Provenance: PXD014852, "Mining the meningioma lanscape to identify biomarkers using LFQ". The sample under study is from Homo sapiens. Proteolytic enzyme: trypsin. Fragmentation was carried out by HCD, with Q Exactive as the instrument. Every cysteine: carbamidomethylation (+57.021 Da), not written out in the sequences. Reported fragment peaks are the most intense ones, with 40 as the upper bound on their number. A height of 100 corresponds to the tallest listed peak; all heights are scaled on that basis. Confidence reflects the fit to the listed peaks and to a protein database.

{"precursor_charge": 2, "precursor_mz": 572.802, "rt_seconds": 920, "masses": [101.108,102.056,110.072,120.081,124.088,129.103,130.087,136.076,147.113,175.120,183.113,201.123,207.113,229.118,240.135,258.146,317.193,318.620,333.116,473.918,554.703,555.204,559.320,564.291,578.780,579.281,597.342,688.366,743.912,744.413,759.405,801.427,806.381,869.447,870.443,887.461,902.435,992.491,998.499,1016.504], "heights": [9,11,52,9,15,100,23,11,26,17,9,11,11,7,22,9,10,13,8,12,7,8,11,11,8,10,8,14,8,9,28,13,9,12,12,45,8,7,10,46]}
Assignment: KEQAELEAAR (confidence 0.99)
PTMs: none
Chemical formula: C47H81N15O18
Explained intensity: 40%
Bond coverage: 7 of 9
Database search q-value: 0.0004
Protein match: Plectin (PLEC, Q15149)
Position in protein: 2099-2108
Measured neutral mass: 1143.589 Da
Stretches of unproven order: L6-E7
Fragment assignments: 101.11 is a1 | 102.06 is immonium E | 175.12 is y1 | 240.14 is b2-H2O | 258.15 is b2 | 317.19 is y3 | 559.32 is y5 | 564.29 is parent-NH3++ | 688.37 is y6 | 759.41 is y7 | 869.45 is y8-H2O | 870.44 is y8-NH3 | 887.46 is y8 | 998.50 is y9-H2O | 1016.50 is y9